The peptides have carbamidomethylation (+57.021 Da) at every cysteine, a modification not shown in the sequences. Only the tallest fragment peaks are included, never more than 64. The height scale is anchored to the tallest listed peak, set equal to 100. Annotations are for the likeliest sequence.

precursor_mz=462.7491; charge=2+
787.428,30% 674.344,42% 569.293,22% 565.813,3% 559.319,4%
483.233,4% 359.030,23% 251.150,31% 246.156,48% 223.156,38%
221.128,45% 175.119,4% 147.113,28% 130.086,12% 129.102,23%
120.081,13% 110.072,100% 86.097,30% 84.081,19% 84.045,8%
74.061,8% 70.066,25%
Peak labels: 175.119 = y1; 246.156 = y2; 559.319 = y5; 674.344 = y6; 787.428 = y7; 251.150 = b2; 223.156 = a2; 84.045 = E-H2O immonium; 86.097 = L/I immonium; 110.072 = H immonium
Assignment: HLDELAAR
Confidence: 0.99
Modifications: none
Calculated monoisotopic mass: 923.4825 Da
Mass error: +1.3 ppm
Bonds covered: 5 of 7
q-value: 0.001
Protein's organism: Pseudomonas putida

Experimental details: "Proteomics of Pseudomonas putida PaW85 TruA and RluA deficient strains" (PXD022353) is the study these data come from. Species: Pseudomonas putida KT2440. Digestion: trypsin. The experiment used LTQ Orbitrap XL as its mass spectrometer.